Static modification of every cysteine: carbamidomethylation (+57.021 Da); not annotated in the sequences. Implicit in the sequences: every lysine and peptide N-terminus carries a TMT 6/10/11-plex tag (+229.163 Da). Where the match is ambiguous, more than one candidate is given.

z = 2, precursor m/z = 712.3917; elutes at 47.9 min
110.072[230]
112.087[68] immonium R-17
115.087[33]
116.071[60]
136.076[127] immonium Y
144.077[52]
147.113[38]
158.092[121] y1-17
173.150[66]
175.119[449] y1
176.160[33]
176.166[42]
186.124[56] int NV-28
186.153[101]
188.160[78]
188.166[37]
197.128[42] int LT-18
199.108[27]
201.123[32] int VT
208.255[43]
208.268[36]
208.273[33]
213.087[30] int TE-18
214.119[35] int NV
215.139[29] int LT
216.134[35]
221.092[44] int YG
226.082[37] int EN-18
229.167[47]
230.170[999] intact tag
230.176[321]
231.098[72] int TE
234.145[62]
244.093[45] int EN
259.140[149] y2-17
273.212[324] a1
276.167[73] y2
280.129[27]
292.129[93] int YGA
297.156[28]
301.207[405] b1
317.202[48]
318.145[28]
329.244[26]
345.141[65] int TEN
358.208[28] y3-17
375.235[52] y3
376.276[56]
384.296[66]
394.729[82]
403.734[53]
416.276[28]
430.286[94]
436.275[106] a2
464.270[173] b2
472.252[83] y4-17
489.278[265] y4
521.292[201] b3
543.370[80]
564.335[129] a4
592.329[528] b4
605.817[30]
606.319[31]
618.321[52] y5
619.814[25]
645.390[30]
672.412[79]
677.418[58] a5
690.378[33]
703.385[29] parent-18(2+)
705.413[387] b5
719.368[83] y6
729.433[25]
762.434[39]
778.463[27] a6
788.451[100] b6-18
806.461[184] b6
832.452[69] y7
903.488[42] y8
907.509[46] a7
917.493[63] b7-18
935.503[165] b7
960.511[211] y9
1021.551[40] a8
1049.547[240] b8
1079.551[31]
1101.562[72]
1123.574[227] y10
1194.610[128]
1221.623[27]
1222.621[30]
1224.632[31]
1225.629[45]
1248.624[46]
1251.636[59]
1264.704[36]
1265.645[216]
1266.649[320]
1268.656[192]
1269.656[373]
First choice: AYGALTENVTR
Estimated confidence: high
Modified residues: only the fixed ones
Elemental formula: C59[13C]4H103N16[15N]O20
Mass error: +1.3 ppm
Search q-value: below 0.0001
Protein: Mitogen-activated protein kinase kinase kinase 2 (MAP3K2, Q9Y2U5)
Protein positions: 451-461
Observed mass: 1422.769 Da
Residues the ladder does not order: none

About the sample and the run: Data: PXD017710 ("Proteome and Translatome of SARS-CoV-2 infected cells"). The sample comes from Homo sapiens. The sample: run type: fraction series; material: cells; fraction: 3. Enzyme: trypsin. MS/MS on Q Exactive HF, fragmentation by HCD.